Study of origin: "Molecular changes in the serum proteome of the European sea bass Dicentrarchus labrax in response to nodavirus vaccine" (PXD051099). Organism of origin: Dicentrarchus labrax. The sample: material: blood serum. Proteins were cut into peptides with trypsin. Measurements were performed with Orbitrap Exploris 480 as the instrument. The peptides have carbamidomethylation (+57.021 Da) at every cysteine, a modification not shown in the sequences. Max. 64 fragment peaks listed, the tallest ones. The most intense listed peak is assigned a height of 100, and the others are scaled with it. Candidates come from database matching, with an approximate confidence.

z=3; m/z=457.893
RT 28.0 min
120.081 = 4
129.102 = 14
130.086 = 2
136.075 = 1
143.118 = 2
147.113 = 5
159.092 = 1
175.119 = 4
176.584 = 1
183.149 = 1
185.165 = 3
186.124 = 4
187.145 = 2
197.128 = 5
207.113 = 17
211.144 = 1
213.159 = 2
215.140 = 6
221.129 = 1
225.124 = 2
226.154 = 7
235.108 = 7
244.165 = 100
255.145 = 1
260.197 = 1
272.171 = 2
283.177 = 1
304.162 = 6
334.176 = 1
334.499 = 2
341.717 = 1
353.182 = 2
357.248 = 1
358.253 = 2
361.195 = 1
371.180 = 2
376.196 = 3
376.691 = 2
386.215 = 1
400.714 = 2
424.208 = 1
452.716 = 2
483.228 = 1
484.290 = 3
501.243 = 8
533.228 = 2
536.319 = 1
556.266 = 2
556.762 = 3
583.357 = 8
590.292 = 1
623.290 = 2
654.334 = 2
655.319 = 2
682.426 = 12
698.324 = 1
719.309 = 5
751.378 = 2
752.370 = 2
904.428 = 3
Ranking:
#1 ELQPGKWNDER	high, 99%
Mods: none
Formula: C59H90N18O20
Matched intensity: 17%
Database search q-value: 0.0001
From protein: Selectin E (sele, A0A8P4KNF1)
Residues whose order the peaks leave open: E1-Q3, N8-D9
What each peak is:
159.092 imm(W)
175.119 y1
215.140 a2
225.124 b2-H2O
304.162 y2
334.499 y8^3
353.182 b3-H2O
424.208 y6^2
452.716 y7^2
501.243 y8^2
533.228 y4
556.266 y9-H2O^2
556.762 y9-NH3^2
719.309 y5
904.428 y7
Another precursor seems to contribute: SFVVSHLK/2 at m/z 458.77, with y1 147.113, b2 235.108, y2 260.197, b3 334.176, y4 484.290, y5 583.357, y6 682.426